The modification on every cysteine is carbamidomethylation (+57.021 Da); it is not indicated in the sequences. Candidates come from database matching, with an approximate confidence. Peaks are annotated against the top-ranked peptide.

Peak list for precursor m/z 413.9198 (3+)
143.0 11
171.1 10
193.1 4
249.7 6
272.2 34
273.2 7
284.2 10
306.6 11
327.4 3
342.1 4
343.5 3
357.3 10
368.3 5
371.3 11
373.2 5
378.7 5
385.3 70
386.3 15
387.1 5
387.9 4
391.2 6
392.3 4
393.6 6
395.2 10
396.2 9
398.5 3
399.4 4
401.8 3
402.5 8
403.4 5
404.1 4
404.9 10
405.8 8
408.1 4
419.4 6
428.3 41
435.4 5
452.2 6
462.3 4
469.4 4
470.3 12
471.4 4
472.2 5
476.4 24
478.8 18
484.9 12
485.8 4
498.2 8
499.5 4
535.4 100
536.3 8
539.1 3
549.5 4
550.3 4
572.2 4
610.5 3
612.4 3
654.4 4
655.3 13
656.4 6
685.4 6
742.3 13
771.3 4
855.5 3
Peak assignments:
272.2,y2+
385.3,y3+
498.2,y4+
612.4,y5+
435.4,y8++
478.8,y9++
535.4,y10++
171.1,b2+
284.2,b3+
371.3,b4+
470.3,b5+
742.3,b8+
855.5,b9+
428.3,b9++
484.9,b10++
143.0,a2+
386.3,y3+ M+1
471.4,b5+ M+1
Call: GIISVSANIIPR
Conf.: high
Molecular formula: C55H98N16O16; Monoisotopic mass: 1238.7347 Da; Matched intensity: 59%; Backbone bonds with an ion: 8 of 11; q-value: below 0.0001; Protein match: 4-hydroxy-tetrahydrodipicolinate synthase (dapA, A0ABT5UQN0); Measured neutral mass: 1238.738 Da

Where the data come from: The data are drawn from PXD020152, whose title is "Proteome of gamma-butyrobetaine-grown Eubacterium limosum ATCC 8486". The sample was sourced from Eubacterium limosum. Sample details: strain: ATCC 8486; genome: CP019962.1; material: cells; treatment: gamma-butyrobetaine as growth substrate; dose: 50 mM; medium: defined anaerobic low salt medium. Digestion enzyme: trypsin. Data acquired on Orbitrap Fusion. Fragment masses are of low resolution, good to about 0.5 m/z.